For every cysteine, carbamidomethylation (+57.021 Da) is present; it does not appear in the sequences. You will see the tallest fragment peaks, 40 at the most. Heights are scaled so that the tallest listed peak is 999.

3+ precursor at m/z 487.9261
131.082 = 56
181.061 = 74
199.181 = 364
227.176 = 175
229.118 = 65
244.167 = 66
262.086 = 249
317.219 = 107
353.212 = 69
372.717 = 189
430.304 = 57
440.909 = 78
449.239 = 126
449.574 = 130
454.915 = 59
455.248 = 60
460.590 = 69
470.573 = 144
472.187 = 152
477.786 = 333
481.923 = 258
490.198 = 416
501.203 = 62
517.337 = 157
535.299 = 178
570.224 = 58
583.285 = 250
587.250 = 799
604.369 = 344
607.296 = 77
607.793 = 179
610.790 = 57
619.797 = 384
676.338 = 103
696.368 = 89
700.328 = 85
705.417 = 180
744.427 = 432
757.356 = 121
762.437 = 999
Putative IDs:
  NM[Oxidation]IDPLGTSSLGLK [0.99]
Calculated monoisotopic mass: 1460.7545 Da | Precursor error: +1.4 ppm | Matched intensity: 67% | Source protein: Sodium- and chloride-dependent glycine transporter 2 (SLC6A5, Q9Y345) | Taxon: Homo sapiens | Residues the ladder does not order: N1-M2, I3-D4, G12-K14
Annotated peaks: {"317.219": "y3+", "430.304": "y4+", "517.337": "y5+", "604.369": "y6+", "705.417": "y7+", "353.212": "y7++", "762.437": "y8+", "262.086": "b2+", "490.198": "b4+", "587.250": "b5+", "700.328": "b6+", "757.356": "b7+", "744.427": "y8-H2O+", "372.717": "y8-H2O++", "477.786": "y10-H2O++", "535.299": "y11-H2O++", "472.187": "b4-H2O+", "570.224": "b5-NH3+", "481.923": "precursor-H2O+++", "229.118": "internal-ID"}

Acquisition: The sample comes from Homo sapiens. Protease: trypsin. Tandem mass spectra were obtained by HCD.